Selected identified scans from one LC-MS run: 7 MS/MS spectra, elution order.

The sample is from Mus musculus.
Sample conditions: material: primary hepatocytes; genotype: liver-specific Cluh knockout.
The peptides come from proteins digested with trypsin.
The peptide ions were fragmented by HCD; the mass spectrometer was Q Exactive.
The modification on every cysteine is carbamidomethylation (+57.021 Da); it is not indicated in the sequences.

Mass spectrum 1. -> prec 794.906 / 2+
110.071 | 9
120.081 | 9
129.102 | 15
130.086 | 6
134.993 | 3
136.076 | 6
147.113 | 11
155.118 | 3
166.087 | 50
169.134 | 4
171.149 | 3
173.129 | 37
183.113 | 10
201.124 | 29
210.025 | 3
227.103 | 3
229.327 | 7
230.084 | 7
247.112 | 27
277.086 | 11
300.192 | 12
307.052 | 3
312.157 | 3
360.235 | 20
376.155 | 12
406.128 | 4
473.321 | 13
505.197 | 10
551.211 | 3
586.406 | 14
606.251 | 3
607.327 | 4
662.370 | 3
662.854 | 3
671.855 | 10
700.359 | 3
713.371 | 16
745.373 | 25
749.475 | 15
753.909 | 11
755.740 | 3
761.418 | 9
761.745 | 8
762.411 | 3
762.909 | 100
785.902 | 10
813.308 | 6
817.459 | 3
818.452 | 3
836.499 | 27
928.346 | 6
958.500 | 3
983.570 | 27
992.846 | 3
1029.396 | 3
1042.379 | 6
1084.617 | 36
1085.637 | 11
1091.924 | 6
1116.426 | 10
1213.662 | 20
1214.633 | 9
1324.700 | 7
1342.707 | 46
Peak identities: y(1) = 147.11, y(3) = 360.24, y(4) = 473.32, y(5) = 586.41, y(6) = 749.48, y(7) = 836.50, y(8) = 983.57, y(9) = 1084.62, y(10) = 1213.66, y(11) = 1342.71, y(11)²⁺ = 671.86, y(12)²⁺ = 745.37, b(2) = 247.11, b(3) = 376.16, b(4) = 505.20, b(5) = 606.25, y(1)-H2O = 129.10, y(1)-NH3 = 130.09, y(11)-H2O = 1324.70, y(11)-H2O²⁺ = 662.85, y(12)-CH4SO²⁺ = 713.37, b(2)-CH4SO = 183.11, b(3)-CH4SO = 312.16, prec-CH4SO²⁺ = 762.91, prec-H2O²⁺ = 785.90, internal M(+15.99)E = 277.09, internal M(+15.99)EE = 406.13, immonium F = 120.08, immonium Y = 136.08
Best hit: VM(+15.99)EETFSYLLGRK
Confidence in the match: firm, 99%
Other possibilities: none

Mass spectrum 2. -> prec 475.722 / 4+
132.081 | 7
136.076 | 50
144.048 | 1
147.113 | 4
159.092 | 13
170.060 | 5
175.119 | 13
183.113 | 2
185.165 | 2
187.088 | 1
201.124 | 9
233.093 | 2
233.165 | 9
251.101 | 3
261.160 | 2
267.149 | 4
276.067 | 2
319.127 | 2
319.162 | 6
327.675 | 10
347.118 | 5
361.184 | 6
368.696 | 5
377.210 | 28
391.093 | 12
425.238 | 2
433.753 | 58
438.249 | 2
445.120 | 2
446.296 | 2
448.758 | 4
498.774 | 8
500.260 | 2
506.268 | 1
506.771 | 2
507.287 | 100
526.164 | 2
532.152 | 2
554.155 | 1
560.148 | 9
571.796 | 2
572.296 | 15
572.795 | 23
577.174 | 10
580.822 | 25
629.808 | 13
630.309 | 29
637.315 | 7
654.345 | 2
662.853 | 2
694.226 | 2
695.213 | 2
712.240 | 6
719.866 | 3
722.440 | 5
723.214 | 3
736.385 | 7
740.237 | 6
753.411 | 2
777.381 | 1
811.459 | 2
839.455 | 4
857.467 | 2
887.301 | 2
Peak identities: y(1) = 175.12, y(3) = 361.18, y(5) = 654.35, y(5)²⁺ = 327.68, y(6) = 753.41, y(6)²⁺ = 377.21, y(7)²⁺ = 433.75, y(8)²⁺ = 507.29, y(9)²⁺ = 580.82, y(11)²⁺ = 719.87, y(12)²⁺ = 777.38, b(2) = 347.12, b(4) = 577.17, b(5) = 740.24, b(6) = 887.30, y(4)-NH3 = 500.26, y(5)-NH3 = 637.32, y(5)-NH3²⁺ = 319.16, y(6)-NH3 = 736.39, y(6)-NH3²⁺ = 368.70, y(7)-NH3²⁺ = 425.24, y(8)-NH3²⁺ = 498.77, a(2) = 319.13, a(5) = 712.24, internal FI-CO = 233.17, internal FI = 261.16, internal CD = 276.07, internal CDD = 391.09, internal CDDY = 554.16, immonium Y = 136.08, immonium W = 159.09
Best hit: WCDDYFFIVHRGER
Confidence in the match: firm, 99%
Other possibilities: none

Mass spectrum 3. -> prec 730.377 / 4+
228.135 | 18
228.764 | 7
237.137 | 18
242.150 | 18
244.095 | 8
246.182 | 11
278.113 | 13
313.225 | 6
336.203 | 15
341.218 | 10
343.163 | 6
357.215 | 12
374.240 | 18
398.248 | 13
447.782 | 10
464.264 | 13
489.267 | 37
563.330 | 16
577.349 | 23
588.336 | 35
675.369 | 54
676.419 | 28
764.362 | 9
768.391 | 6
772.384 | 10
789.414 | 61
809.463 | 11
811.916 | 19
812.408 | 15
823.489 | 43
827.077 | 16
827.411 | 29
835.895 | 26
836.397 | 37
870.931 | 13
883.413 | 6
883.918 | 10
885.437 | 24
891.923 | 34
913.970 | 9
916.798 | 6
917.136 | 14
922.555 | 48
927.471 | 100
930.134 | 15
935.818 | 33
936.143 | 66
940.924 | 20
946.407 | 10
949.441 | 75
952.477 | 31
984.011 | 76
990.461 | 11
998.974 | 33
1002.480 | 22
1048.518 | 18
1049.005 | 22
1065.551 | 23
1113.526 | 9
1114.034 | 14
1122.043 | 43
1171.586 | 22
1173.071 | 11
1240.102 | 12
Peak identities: y(2) = 246.18, y(3) = 374.24, y(4) = 489.27, y(5) = 588.34, y(6) = 675.37, y(7) = 789.41, y(8) = 952.48, y(9) = 1065.55, y(13)²⁺ = 768.39, y(14)²⁺ = 811.92, y(15)²⁺ = 891.92, y(16)²⁺ = 949.44, y(17)²⁺ = 998.97, y(18)²⁺ = 1048.52, y(19)²⁺ = 1122.04, y(20)²⁺ = 1171.59, y(21)²⁺ = 1240.10, y(21)³⁺ = 827.08, y(24)³⁺ = 916.80, y(25)³⁺ = 935.82, b(3) = 242.15, b(4) = 341.22, b(6) = 577.35, b(7) = 676.42, b(8) = 823.49, b(9) = 922.56, b(17)²⁺ = 927.47, b(18)²⁺ = 984.01, y(3)-NH3 = 357.22, y(7)-NH3 = 772.38, y(15)-NH3²⁺ = 883.41, y(16)-NH3²⁺ = 940.92, y(17)-NH3²⁺ = 990.46, y(19)-NH3²⁺ = 1113.53, a(4) = 313.23, internal QV = 228.14, internal VH = 237.14, internal DQ = 244.10, internal YN = 278.11, internal VVH = 336.20, internal VDQ = 343.16, y(21)³⁺+i = 827.41, y(15)-NH3²⁺+i = 883.92, y(24)³⁺+i = 917.14, y(19)-NH3²⁺+i = 1114.03
Best hit: LGAVVHVFVVDCSNRAEIYNSVDQVK
Confidence in the match: firm, 99%
Other possibilities: none

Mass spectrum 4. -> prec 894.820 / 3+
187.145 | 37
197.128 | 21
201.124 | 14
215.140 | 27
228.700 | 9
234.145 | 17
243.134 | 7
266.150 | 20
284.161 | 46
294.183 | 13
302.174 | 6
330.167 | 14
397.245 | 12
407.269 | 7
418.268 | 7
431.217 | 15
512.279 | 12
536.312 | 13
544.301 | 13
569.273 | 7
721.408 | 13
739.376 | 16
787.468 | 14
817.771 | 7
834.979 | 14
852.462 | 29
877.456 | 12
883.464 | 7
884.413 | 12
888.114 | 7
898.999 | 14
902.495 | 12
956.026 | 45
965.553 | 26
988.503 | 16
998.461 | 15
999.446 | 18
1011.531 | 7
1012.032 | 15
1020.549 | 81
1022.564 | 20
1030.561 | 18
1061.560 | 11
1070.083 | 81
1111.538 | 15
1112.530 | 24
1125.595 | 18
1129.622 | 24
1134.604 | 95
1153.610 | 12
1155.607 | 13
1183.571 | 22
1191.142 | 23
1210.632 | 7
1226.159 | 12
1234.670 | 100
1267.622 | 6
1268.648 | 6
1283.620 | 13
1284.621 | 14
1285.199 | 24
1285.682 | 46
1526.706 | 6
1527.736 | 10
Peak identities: y(2) = 234.15, y(4) = 418.27, y(7) = 787.47, y(8) = 902.50, y(9) = 1030.56, y(10) = 1129.62, y(13)²⁺ = 721.41, y(15)²⁺ = 834.98, y(16)²⁺ = 899.00, y(17)²⁺ = 956.03, y(18)²⁺ = 1020.55, y(19)²⁺ = 1070.08, y(20)²⁺ = 1134.60, y(21)²⁺ = 1191.14, y(22)²⁺ = 1234.67, y(23)²⁺ = 1285.20, b(2) = 215.14, b(3) = 302.17, b(5) = 544.30, y(4)-NH3²⁺ = 201.12, y(18)-H2O²⁺ = 1011.53, y(18)-NH3²⁺ = 1012.03, y(19)-NH3²⁺ = 1061.56, y(20)-H2O²⁺ = 1125.60, y(22)-NH3²⁺ = 1226.16, b(2)-H2O = 197.13, b(3)-H2O = 284.16, b(4)-H2O = 397.25, b(10)-NH3 = 1111.54, a(2) = 187.15, internal LE = 243.13, internal SLE = 330.17, internal TSLE = 431.22
Best hit: ITSLEVENQNLRGVVQDLQQAISK
Confidence in the match: firm, 99%
Other possibilities: none

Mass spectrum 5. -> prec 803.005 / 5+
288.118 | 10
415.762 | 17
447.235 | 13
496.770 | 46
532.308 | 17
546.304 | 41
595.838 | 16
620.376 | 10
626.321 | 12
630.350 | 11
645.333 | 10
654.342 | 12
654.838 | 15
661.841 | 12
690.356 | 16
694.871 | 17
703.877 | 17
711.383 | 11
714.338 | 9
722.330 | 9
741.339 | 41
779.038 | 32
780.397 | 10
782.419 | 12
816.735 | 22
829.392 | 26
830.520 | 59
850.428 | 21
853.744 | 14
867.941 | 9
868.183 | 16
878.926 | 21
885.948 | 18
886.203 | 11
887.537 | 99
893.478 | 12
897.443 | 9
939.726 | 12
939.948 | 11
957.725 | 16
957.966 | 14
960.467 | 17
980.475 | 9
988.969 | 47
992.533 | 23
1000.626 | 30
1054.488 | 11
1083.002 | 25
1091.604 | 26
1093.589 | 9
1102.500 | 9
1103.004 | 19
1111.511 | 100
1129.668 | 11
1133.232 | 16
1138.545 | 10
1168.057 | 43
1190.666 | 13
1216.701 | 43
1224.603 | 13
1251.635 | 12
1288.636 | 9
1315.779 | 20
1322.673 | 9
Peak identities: y(13)²⁺ = 829.39, y(14)²⁺ = 878.93, y(15)²⁺ = 960.47, y(16)²⁺ = 988.97, y(17)²⁺ = 1054.49, y(18)²⁺ = 1083.00, y(18)³⁺ = 722.33, y(19)²⁺ = 1111.51, y(19)³⁺ = 741.34, y(20)²⁺ = 1168.06, y(20)³⁺ = 779.04, y(21)²⁺ = 1224.60, y(21)³⁺ = 816.74, y(22)²⁺ = 1288.64, y(30)³⁺ = 1133.23, b(13) = 1251.64, b(13)²⁺ = 626.32, b(14) = 1322.67, b(14)²⁺ = 661.84, b(16)²⁺ = 782.42, y(19)-H2O²⁺ = 1102.50, y(19)-NH3²⁺ = 1103.00, internal ASE = 288.12
Best hit: LAASEAATAISHQAIQILGGMGYVTEMPAERYYRDAR
Confidence in the match: good, 90%
Other possibilities: none

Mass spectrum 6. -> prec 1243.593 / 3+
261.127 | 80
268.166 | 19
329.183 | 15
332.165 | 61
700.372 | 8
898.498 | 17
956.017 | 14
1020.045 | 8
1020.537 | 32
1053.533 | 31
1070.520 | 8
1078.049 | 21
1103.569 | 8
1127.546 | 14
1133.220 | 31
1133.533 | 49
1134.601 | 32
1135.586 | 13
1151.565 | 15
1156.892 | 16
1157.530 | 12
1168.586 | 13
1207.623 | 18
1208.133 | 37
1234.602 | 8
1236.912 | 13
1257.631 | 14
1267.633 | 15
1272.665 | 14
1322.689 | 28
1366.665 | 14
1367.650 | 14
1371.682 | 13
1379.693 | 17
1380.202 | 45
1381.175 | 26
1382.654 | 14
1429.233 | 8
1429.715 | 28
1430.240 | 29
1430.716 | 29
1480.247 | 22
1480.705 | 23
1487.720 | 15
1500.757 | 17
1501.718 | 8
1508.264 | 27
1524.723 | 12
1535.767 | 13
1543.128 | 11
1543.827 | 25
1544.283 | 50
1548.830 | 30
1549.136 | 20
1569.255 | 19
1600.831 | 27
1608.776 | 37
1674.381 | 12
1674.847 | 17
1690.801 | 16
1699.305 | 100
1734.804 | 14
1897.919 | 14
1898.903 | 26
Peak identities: y(9) = 1053.53, y(10) = 1168.59, y(11) = 1267.63, y(12) = 1382.65, y(14) = 1608.78, y(24)²⁺ = 1366.67, y(25)²⁺ = 1430.72, y(26)²⁺ = 1487.72, y(27)²⁺ = 1569.26, y(29)²⁺ = 1699.31, y(30)²⁺ = 1734.80, y(30)³⁺ = 1156.89, b(2) = 261.13, b(3) = 332.17, y(29)-NH3²⁺ = 1690.80, b(3)-CH4SO = 268.17
Best hit: M(+15.99)LAPYYNQGYFLIEEGSKPEDVDGVLEEFGFR
Confidence in the match: good, 90%
Other possibilities: none

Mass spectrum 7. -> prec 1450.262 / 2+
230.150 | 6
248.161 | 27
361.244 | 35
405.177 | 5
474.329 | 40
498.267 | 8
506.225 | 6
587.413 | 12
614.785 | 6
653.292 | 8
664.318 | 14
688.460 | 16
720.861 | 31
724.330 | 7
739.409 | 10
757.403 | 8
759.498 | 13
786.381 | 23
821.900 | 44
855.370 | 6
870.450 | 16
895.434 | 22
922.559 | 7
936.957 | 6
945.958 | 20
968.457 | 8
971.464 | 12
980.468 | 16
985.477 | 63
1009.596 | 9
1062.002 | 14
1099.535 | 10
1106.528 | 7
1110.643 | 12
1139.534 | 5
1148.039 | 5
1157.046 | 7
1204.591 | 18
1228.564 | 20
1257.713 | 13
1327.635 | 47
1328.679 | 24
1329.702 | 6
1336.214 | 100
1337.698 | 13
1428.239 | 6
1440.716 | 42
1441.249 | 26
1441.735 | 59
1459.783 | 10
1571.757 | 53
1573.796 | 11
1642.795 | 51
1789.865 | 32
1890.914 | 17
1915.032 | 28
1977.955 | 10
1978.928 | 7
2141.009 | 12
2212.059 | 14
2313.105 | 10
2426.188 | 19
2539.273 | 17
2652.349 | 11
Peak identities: y(2) = 248.16, y(3) = 361.24, y(4) = 474.33, y(5) = 587.41, y(6) = 688.46, y(7) = 759.50, y(8) = 922.56, y(9) = 1009.60, y(10) = 1110.64, y(11) = 1257.71, y(13) = 1459.78, y(17) = 1915.03, y(23)²⁺ = 1336.21, b(4) = 498.27, b(6) = 739.41, b(7) = 870.45, b(8) = 985.48, b(10) = 1228.56, b(11) = 1327.64, b(12) = 1440.72, b(12)²⁺ = 720.86, b(13) = 1571.76, b(13)²⁺ = 786.38, b(14) = 1642.80, b(14)²⁺ = 821.90, b(15) = 1789.87, b(15)²⁺ = 895.43, b(16) = 1890.91, b(16)²⁺ = 945.96, b(17) = 1977.96, b(18) = 2141.01, b(19) = 2212.06, b(19)²⁺ = 1106.53, b(20) = 2313.11, b(20)²⁺ = 1157.05, b(21) = 2426.19, b(22) = 2539.27, b(23) = 2652.35, y(2)-H2O = 230.15, b(8)-NH3 = 968.46, b(16)-H2O²⁺ = 936.96, b(17)-H2O²⁺ = 980.47, b(18)-H2O²⁺ = 1062.00, b(20)-H2O²⁺ = 1148.04, b(21)-H2O²⁺ = 1204.59, prec-H2O²⁺ = 1441.25, prec-NH3²⁺ = 1441.74
Best hit: (+42.01)-ADLRQLMDNEVLMAFTSYATIILTK
Confidence in the match: good, 90%
Other possibilities: none